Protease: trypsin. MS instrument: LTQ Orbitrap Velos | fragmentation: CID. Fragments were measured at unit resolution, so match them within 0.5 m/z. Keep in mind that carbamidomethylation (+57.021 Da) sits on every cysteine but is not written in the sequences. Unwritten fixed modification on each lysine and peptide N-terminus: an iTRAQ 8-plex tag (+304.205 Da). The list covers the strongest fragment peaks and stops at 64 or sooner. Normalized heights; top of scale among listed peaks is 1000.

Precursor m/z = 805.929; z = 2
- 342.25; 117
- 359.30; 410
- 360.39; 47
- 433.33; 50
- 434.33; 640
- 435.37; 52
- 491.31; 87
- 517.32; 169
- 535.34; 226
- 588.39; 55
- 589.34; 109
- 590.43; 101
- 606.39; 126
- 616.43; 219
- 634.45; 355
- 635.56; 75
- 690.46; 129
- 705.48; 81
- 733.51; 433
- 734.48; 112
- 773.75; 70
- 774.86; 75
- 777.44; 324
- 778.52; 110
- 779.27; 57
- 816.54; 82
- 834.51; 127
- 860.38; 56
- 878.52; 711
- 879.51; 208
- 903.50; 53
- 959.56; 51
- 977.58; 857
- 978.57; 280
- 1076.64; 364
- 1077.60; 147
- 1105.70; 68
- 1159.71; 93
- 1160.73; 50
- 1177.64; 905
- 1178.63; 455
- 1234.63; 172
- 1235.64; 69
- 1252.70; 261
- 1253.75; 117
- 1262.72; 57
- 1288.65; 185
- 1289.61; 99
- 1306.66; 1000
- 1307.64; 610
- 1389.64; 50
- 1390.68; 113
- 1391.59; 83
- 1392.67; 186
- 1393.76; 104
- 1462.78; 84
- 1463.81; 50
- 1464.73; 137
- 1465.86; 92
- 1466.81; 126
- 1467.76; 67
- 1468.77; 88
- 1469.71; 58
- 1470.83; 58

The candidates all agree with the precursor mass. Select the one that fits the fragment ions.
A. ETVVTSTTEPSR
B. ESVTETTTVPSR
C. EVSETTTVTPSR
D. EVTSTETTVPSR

A
For the b and y ions, the match counts are 14 for A, 5 for B, 5 for C and 7 for D.

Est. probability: 0.99
Fragment annotation: y3-NH3 = 342.25, y3 = 359.30, y3 13C = 360.39, b1 = 434.33, b1 13C = 435.37, b2-H2O = 517.32, b2 = 535.34, y5 = 589.34, a3 = 606.39, b3-H2O = 616.43, b3 = 634.45, b3 13C = 635.56, y6 = 690.46, a4 = 705.48, b4 = 733.51, b4 13C = 734.48, y7 = 777.44, y7 13C = 778.52, b5-H2O = 816.54, b5 = 834.51, y8-H2O = 860.38, y8 = 878.52, y8 13C = 879.51, b6-H2O = 903.50, y9-H2O = 959.56, y9 = 977.58, y9 13C = 978.57, y10 = 1076.64, y10 13C = 1077.60, b8-H2O = 1105.70, y11-H2O = 1159.71, y11 = 1177.64, y11 13C = 1178.63, b9-H2O = 1234.63, b9-H2O 13C = 1235.64, b9 = 1252.70, b9 13C = 1253.75